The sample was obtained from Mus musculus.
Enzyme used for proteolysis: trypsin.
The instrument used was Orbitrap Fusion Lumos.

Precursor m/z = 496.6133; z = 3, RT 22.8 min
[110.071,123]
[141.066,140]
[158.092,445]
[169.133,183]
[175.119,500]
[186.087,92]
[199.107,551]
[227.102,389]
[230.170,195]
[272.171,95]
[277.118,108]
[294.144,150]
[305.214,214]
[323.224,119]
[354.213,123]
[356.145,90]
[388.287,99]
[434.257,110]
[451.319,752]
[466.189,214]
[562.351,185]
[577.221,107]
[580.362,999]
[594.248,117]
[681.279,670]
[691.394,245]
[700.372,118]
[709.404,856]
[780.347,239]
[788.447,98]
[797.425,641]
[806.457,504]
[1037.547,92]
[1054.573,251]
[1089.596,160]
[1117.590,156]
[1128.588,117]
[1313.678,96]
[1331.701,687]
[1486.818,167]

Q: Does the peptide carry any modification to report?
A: Yes. The peptide carries the following: a TMTpro tag on the N-terminus.

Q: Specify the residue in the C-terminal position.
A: R, that is, arginine.

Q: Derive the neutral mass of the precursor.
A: 1486.818 Da; that is (m/z − 1.00728) times 3.

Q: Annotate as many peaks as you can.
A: 158.09 (y1-NH3); 175.12 (y1); 305.21 (tag ion); 354.21 (y3-NH3); 434.26 (b1); 700.37 (y7); 797.43 (y8); 1037.55 (y10-NH3); 1054.57 (y10); 1089.60 (a8); 1117.59 (b8)

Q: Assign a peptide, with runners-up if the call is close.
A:
#1 [+304.2071]-ETRPGSGQPVR (confidence 99%)